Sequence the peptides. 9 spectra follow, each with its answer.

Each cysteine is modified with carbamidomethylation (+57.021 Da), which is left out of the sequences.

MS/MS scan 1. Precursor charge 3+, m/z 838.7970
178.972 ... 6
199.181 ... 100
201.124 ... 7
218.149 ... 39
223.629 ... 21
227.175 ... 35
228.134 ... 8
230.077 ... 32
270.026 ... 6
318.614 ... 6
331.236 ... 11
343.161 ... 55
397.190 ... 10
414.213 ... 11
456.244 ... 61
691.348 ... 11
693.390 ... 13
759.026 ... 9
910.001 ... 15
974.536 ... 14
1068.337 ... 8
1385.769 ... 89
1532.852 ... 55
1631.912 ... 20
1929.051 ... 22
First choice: LLNDIQWVFPLADRPYLEIAK
Reliability: 90%
Molecular formula: C120H184N28O31; Error: +0.4 ppm
Labelled peaks: 199.181 is a2; 201.124 is y2-NH3; 218.149 is y2; 227.175 is b2; 228.134 is int. LN; 230.077 is int. ND; 331.236 is y3; 343.161 is int. LND; 414.213 is int. QWV; 456.244 is b4; 693.390 is y12++; 1385.769 is y12; 1532.852 is y13; 1631.912 is y14; 1929.051 is y16-NH3

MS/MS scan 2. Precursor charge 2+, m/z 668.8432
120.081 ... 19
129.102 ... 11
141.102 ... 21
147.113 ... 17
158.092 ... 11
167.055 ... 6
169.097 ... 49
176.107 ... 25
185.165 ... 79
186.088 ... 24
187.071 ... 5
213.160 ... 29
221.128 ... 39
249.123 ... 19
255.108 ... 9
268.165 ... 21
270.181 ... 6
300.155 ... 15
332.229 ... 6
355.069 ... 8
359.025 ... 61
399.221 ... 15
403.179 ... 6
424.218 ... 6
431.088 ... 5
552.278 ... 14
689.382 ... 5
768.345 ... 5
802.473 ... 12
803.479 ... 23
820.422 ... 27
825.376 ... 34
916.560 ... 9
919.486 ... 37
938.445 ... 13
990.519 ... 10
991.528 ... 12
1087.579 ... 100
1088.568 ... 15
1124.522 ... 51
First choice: VIGEIGTDGANYK
Reliability: 99%
Molecular formula: C58H93N15O21; Error: +3.6 ppm
Labelled peaks: 129.102 is y1-H2O; 147.113 is y1; 185.165 is a2; 213.160 is b2; 270.181 is b3; 300.155 is int. IGE; 399.221 is b4; 424.218 is y3; 552.278 is y5; 768.345 is y7; 825.376 is y8; 1124.522 is y11

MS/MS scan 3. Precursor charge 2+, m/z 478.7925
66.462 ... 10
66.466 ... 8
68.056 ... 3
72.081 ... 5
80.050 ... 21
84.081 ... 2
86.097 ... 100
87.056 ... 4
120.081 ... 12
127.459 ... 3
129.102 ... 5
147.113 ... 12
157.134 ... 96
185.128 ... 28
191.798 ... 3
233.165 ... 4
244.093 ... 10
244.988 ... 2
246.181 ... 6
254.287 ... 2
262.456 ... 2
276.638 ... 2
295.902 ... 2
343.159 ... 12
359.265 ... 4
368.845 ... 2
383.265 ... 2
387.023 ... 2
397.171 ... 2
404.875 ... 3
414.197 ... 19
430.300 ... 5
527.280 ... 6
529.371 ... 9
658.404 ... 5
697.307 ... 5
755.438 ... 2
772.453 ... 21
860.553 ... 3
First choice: ALNEVAIVK
Reliability: 99%
Molecular formula: C43H77N11O13; Error: +0.2 ppm
Labelled peaks: 72.081 is imm. V; 84.081 is imm. K-NH3; 86.097 is imm. L/I; 87.056 is imm. N; 129.102 is y1-H2O; 147.113 is y1; 157.134 is a2; 185.128 is b2; 244.093 is int. NE; 246.181 is y2; 343.159 is int. NEV; 359.265 is y3; 383.265 is int. VAIV; 414.197 is int. NEVA; 430.300 is y4; 527.280 is b5; 529.371 is y5; 658.404 is y6; 755.438 is y7-NH3; 772.453 is y7

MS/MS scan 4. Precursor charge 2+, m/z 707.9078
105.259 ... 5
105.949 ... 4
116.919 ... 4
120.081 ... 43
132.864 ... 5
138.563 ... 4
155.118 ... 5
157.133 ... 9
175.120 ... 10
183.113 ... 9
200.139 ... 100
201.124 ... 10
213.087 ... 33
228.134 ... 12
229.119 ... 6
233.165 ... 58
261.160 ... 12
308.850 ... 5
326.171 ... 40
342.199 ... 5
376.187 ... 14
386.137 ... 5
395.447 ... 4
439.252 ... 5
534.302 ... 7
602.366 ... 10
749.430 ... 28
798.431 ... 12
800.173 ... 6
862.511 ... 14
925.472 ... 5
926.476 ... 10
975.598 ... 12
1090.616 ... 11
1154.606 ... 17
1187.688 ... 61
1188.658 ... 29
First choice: NIPDLIFNTLVR
Reliability: 99%
Molecular formula: C65H107N17O18; Error: +2.2 ppm
Labelled peaks: 120.081 is imm. F; 175.120 is y1; 200.139 is a2; 201.124 is int. DL-CO; 213.087 is int. PD; 228.134 is b2; 229.119 is int. DL; 233.165 is int. IF-CO; 261.160 is int. IF; 326.171 is int. IPD; 342.199 is int. DLI; 439.252 is int. IPDL; 602.366 is y5; 749.430 is y6; 862.511 is y7; 975.598 is y8; 1090.616 is y9; 1187.688 is y10

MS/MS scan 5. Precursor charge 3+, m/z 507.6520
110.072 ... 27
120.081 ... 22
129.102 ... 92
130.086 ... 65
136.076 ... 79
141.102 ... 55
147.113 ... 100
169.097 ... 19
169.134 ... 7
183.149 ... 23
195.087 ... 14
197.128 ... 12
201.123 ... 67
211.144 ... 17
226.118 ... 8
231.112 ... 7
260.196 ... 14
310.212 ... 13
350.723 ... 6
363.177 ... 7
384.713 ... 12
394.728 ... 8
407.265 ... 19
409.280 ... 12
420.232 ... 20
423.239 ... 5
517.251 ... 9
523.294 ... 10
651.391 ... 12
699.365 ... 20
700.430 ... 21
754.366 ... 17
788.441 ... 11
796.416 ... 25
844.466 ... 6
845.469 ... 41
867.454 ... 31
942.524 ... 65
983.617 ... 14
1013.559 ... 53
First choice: DIPIVVLAPSQKLK
Reliability: 90%
Molecular formula: C71H125N17O19; Error: +0.3 ppm
Labelled peaks: 129.102 is y1-H2O; 130.086 is y1-NH3; 147.113 is y1; 201.123 is a2; 260.196 is y2; 310.212 is int. PIV; 350.723 is y6++; 409.280 is int. PIVV; 700.430 is y6; 983.617 is y9

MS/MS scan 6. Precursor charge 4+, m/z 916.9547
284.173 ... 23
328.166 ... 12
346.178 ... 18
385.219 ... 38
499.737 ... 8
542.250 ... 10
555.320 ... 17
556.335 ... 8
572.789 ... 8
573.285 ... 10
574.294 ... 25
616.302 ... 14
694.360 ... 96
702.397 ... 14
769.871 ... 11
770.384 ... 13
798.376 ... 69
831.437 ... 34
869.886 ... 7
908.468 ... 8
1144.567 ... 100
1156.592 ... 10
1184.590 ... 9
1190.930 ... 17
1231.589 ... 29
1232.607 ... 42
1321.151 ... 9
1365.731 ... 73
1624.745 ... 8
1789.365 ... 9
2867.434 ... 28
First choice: PTFLDSHPMGPVEEEALKQAQKSPTDEFGITHK
Reliability: 90%
Molecular formula: C162H250N42O53S; Error: +0.5 ppm
Labelled peaks: 284.173 is y2; 328.166 is b3-H2O; 346.178 is b3; 385.219 is y3; 542.250 is b10++; 555.320 is y5; 572.789 is y10++; 574.294 is b5; 616.302 is y11++; 702.397 is y6; 770.384 is a7; 798.376 is b7; 831.437 is y7; 1144.567 is y10; 1184.590 is y21-H2O++; 1231.589 is y11; 2867.434 is y26

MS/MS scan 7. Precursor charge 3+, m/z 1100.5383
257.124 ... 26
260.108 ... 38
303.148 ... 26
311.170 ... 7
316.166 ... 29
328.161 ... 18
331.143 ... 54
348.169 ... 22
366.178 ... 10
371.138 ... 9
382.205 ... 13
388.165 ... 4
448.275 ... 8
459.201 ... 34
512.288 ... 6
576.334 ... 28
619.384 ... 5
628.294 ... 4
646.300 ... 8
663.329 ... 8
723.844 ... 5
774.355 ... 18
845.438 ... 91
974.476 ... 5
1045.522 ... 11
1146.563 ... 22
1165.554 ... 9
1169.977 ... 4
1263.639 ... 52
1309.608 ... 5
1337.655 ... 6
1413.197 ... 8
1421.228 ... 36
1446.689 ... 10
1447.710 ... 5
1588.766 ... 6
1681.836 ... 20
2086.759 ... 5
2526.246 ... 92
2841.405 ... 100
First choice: AMGAQPAFPVNASLNEIAAHYTAEPGDQTTVK
Reliability: 90%
Molecular formula: C144H223N39O48S; Error: +0.1 ppm
Labelled peaks: 257.124 is int. GAQ; 260.108 is b3; 303.148 is a4; 311.170 is int. PVN; 316.166 is int. PAF; 331.143 is b4; 366.178 is y7-NH3++; 382.205 is int. PVNA; 388.165 is int. MGAQ; 448.275 is y4; 459.201 is b5; 512.288 is int. PAFPV; 576.334 is y5; 646.300 is y12-H2O++; 723.844 is y13++; 774.355 is b8; 845.438 is y8; 974.476 is y9; 1045.522 is y10; 1146.563 is y11; 1165.554 is y22++; 1263.639 is y24++; 1309.608 is y12; 1337.655 is b14-H2O; 1421.228 is y27++; 1446.689 is y13; 1588.766 is y15; 2526.246 is y24; 2841.405 is y27

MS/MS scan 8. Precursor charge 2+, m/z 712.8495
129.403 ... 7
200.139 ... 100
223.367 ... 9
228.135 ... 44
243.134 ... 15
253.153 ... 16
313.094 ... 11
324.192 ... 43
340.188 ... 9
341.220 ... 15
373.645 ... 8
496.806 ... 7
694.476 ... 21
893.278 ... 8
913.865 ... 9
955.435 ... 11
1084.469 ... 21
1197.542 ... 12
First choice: NLLEAAMQFMEK
Reliability: 90%
Molecular formula: C62H101N15O19S2; Error: +0.3 ppm
Labelled peaks: 200.139 is a2; 228.135 is b2; 243.134 is int. LE; 324.192 is b3-NH3; 341.220 is b3; 955.435 is y8; 1084.469 is y9; 1197.542 is y10

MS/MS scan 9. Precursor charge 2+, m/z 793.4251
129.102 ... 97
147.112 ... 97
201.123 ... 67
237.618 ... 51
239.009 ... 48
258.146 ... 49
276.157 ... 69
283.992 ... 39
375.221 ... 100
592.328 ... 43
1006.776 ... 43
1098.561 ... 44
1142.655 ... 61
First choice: ISENPKDNLSIVEK
Reliability: 90%
Molecular formula: C68H116N18O25; Error: -0.2 ppm
Labelled peaks: 129.102 is y1-H2O; 147.112 is y1; 201.123 is b2; 258.146 is y2-H2O; 276.157 is y2; 375.221 is y3; 1098.561 is b10; 1142.655 is y10

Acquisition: Taxonomy: Nitrososphaera viennensis EN76. The digestion used trypsin. Instrument: Q Exactive Plus. The peak lists were processed by MaxQuant, which moves fragments of known charge to their 1+ m/z.